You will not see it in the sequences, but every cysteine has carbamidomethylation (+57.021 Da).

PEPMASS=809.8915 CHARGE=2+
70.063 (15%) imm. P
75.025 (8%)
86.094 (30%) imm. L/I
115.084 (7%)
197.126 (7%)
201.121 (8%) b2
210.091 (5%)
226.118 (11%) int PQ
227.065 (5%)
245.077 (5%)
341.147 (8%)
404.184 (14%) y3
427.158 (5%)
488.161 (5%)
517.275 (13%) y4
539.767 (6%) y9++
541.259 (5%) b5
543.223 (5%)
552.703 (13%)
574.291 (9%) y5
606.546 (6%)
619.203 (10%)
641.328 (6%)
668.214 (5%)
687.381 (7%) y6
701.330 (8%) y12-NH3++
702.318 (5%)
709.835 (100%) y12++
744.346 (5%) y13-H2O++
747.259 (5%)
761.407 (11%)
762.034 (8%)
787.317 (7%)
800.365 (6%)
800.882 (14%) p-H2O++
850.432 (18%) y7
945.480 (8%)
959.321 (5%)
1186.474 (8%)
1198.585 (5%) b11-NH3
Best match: ISPQDNNYLGINDR
Chance of being right: 0.99
Next best: none found
Modified residues: none | Chemical formula: C68H107N21O25 | Mass error: -3.9 ppm | Bond coverage: 7 of 13 | From protein: RNA-binding protein Nova-1 (L484_007994, W9QT90) | Residues: 171-184 | Neutral mass: 1617.768 Da | Residues whose order the peaks leave open: I1-S2, P3-D5, N12-R14

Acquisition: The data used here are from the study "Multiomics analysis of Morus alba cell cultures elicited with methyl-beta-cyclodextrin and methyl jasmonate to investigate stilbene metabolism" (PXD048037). Sample: Morus alba. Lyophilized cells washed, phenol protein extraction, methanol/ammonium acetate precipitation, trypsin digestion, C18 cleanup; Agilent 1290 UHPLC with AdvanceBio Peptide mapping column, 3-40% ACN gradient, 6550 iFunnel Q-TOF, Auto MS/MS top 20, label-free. Proteolysis was carried out with trypsin. How were the spectra acquired? On 6550 iFunnel Q-TOF LC/MS, using CID.